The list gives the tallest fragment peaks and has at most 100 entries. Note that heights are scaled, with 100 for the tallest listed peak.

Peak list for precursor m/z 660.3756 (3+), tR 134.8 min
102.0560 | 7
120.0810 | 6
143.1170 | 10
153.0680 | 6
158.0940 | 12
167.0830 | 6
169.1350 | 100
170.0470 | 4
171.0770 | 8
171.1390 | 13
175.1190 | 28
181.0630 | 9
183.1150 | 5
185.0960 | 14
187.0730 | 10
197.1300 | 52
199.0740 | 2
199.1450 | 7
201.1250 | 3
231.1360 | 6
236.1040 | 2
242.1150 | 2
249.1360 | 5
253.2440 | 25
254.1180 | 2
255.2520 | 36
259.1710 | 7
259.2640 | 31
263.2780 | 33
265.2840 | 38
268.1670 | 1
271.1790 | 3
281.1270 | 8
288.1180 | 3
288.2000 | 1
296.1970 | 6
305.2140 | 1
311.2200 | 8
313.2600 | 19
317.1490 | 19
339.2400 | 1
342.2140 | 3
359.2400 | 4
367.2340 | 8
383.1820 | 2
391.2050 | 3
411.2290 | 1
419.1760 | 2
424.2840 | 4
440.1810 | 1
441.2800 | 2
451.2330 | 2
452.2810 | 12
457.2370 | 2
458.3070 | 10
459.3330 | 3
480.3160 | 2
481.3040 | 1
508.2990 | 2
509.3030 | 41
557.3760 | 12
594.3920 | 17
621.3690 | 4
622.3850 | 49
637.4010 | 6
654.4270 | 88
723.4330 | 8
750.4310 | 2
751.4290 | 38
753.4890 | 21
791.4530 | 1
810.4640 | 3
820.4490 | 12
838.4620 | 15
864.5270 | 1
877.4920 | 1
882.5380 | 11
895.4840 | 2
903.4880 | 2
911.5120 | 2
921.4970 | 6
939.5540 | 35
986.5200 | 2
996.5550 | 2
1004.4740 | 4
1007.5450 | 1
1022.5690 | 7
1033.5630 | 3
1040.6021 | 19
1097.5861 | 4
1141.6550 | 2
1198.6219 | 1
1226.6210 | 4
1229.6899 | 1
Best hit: [+304.2071]-FGLESTTGEVPVVAIR 0.99
Mods: a TMTpro tag on the N-terminus | Theoretical neutral mass: 1978.1060 Da | Mass error: -0.5 ppm | Share of listed intensity explained: 63% | Backbone bonds with an ion: 15 of 15 | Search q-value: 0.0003 | Residues whose order the peaks leave open: none
Fragment annotation: 175.1190 -> y1, 288.2000 -> y2, 359.2400 -> y3, 458.3070 -> y4, 557.3760 -> y5, 654.4270 -> y6, 753.4890 -> y7, 882.5380 -> y8, 939.5540 -> y9, 1040.6021 -> y10, 1141.6550 -> y11, 452.2810 -> b1, 509.3030 -> b2, 622.3850 -> b3, 751.4290 -> b4, 838.4620 -> b5, 1097.5861 -> b8, 1226.6210 -> b9, 158.0940 -> y1-NH3, 271.1790 -> y2-NH3, 342.2140 -> y3-NH3, 441.2800 -> y4-NH3, 637.4010 -> y6-NH3, 864.5270 -> y8-H2O, 820.4490 -> b5-H2O, 921.4970 -> b6-H2O, 424.2840 -> a1, 481.3040 -> a2, 594.3920 -> a3, 723.4330 -> a4, 810.4640 -> a5, 1198.6219 -> a9, 169.1350 -> internal VP-CO, 197.1300 -> internal VP, 199.1450 -> internal VV, 288.1180 -> internal TGE, 296.1970 -> internal VPV, 367.2340 -> internal PVVA, 419.1760 -> internal ESTT, 480.3160 -> internal PVVAI, 102.0560 -> Imm-E, 120.0810 -> Imm-F, 305.2140 -> whole tag

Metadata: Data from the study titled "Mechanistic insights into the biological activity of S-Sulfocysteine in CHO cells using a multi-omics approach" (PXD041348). This one is from Cricetulus griseus. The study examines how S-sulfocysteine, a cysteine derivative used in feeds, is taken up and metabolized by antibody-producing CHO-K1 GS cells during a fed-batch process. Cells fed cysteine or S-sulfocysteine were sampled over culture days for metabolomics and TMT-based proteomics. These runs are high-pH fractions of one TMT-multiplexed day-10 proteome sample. Sample conditions: run type: fraction series; strain: CHO-K1 GS; material: cells; extract: tryptic peptides, high pH reversed-phase fraction; fraction: fraction 3. Digestion was done with trypsin. Instrument = timsTOF Pro.